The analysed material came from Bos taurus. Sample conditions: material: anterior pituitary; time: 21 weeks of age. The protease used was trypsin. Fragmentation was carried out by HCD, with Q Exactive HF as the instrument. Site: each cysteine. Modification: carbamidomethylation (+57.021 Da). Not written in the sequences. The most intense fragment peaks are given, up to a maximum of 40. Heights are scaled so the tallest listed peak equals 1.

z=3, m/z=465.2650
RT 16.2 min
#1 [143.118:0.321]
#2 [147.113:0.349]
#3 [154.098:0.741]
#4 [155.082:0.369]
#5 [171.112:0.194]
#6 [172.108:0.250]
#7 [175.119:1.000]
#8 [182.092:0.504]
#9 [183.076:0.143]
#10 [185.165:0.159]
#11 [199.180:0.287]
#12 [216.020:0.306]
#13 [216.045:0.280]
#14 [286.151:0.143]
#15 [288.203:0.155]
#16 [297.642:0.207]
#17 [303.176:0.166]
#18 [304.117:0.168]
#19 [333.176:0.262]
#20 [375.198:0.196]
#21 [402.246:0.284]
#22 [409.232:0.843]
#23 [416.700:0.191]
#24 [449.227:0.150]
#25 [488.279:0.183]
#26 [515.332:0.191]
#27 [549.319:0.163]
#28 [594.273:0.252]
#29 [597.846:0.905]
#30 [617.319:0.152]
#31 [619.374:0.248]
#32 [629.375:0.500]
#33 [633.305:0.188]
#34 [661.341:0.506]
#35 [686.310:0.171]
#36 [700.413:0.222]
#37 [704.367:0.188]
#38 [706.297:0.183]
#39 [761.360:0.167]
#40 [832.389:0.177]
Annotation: y1 = 175.119 | y10^2 = 597.846 | y3 = 409.232 | b6-NH3 = 661.341 | b2-H2O = 182.092 | a2 = 172.108 | y5 = 619.374 | y9^2 = 549.319 | b2-NH3 = 183.076
Assignment: QAPPRQPPLPHR
Confidence: probable
Elemental formula: C62H100N22O15; Precursor mass error: -0.5 ppm; Share of listed intensity explained: 38%; Taxon: Bos taurus